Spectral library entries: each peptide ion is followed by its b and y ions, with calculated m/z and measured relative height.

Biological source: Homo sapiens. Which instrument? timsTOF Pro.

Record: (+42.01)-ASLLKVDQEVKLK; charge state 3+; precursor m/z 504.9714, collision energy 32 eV
388.292|46 "y3",
487.360|41 "y4",
563.311|100 "b10^2",
654.419|30 "b6",
859.488|62 "y7",
958.557|49 "y8",
1086.652|44 "y9"

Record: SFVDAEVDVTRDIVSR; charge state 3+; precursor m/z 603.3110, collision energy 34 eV
235.108|34 "b2",
423.743|42 "y7^2",
473.277|36 "y8^2",
474.303|33 "y4",
580.325|44 "y10^2",
644.846|26 "y11^2",
680.365|73 "y12^2",
737.878|100 "y13^2",
745.432|24 "y6",
787.413|47 "y14^2",
945.548|24 "y8"

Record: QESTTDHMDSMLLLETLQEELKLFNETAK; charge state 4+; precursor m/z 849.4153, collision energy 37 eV
566.714|100 "b10^2",
596.832|75 "y10^2",
632.234|96 "b11^2",
688.776|92 "b12^2",
725.383|33 "y12^2",
781.925|90 "y13^2",
801.861|53 "b14^2",
822.436|8 "y7",
896.970|78 "y15^2",
953.512|40 "y16^2",
1063.615|55 "y9",
1066.596|46 "y18^2",
1132.421|25 "b10",
1192.657|64 "y10"

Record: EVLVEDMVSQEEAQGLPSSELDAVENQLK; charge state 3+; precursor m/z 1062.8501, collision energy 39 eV
229.118|66 "b2",
441.271|25 "b4",
570.313|33 "b5",
631.341|61 "y5",
685.340|68 "b6",
715.362|100 "y13^2",
730.409|30 "y6",
801.446|94 "y7",
816.381|74 "b7",
864.444|77 "y16^2",
915.449|51 "b8",
916.473|71 "y8",
964.484|10 "y18^2",
1029.557|99 "y9",
1136.551|29 "y21^2",
1186.085|60 "y22^2",
1245.632|48 "y11",
1429.717|51 "y13"

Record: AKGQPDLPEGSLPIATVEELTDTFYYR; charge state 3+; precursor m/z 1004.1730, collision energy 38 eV
597.299|59 "b6",
597.312|11 "b12^2",
648.314|61 "y4",
710.383|68 "b7",
737.899|30 "b15^2",
749.362|38 "y5",
864.389|26 "y6",
902.478|100 "b18^2",
965.436|78 "y7",
1023.541|72 "b20^2",
1074.065|74 "b21^2",
1078.520|11 "y8",
1131.579|83 "b22^2",
1336.606|96 "y10"